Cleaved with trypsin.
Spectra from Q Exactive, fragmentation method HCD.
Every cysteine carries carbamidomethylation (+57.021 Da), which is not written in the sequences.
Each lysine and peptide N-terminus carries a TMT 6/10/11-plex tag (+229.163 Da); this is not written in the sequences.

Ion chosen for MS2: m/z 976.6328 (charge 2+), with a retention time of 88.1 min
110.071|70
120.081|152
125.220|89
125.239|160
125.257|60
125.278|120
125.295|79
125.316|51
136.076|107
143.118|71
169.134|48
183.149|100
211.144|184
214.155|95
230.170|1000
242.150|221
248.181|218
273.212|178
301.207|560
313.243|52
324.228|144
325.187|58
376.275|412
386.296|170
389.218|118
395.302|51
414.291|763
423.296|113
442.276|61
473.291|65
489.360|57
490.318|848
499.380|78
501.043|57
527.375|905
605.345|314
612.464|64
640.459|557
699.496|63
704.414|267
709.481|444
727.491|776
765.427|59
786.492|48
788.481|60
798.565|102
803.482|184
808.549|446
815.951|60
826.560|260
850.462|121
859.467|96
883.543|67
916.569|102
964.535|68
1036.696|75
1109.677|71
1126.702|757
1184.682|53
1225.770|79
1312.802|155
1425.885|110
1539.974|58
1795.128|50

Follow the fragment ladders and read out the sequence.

The precursor, m/z 976.6328 with charge state 2+, has neutral mass 1951.251 Da.

The y ladder begins at 19.018 (water plus a proton) and is read from the C-terminus:
y1 376.275: +357.257 = K(+229.16)
y2 490.318: +114.043 = N
y3 605.345: +115.027 = D
y4 704.414: +99.069 = V
y5 803.482: +99.068 = V
y6 916.569: +113.087 = L/I
y8 1126.702: +210.133 = perhaps L/I + P (order unknown)
y9 1225.770: +99.068 = V
y10 1312.802: +87.032 = S
y11 1425.885: +113.083 = L/I
Going from the last y ion to the whole peptide (MH+): 526.37 = residues not identified by this step

The b ions, taken from the N-terminus, build up from a proton (1.007):
b1 301.207: +300.200 = A with the terminal +229.16
b2 414.291: +113.084 = L/I
b3 527.375: +113.084 = L/I
b4 640.459: +113.084 = L/I
b5 727.491: +87.032 = S
b6 826.560: +99.069 = V
b8 1036.696: +210.136 = perhaps L/I + P (order unknown)

Reading, N- to C-terminus: ALLLSV{210.136}LVVDNK (unresolved stretches are given as masses). Leu and Ile weigh the same, so both are written L.

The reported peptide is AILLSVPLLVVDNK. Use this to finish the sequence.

PL accounts for the 210.136 gap (calc. 210.137).
Its calculated mass is 1951.249 Da, and the precursor gives 1951.251.

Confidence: near certain, 99%
Ions assigned:
m/z 376.275: y1
m/z 490.318: y2
m/z 605.345: y3
m/z 704.414: y4
m/z 803.482: y5
m/z 916.569: y6
m/z 1126.702: y8
m/z 1225.770: y9
m/z 1312.802: y10
m/z 1425.885: y11
m/z 301.207: b1
m/z 414.291: b2
m/z 527.375: b3
m/z 640.459: b4
m/z 727.491: b5
m/z 826.560: b6
m/z 1036.696: b8
m/z 473.291: y2-NH3
m/z 1109.677: y8-NH3
m/z 709.481: b5-H2O
m/z 808.549: b6-H2O
m/z 273.212: a1
m/z 386.296: a2
m/z 499.380: a3
m/z 612.464: a4
m/z 699.496: a5
m/z 798.565: a6
m/z 183.149: internal PL-CO
m/z 211.144: internal PL
m/z 324.228: internal PLL
m/z 423.296: internal VPLL
m/z 230.170: tag ion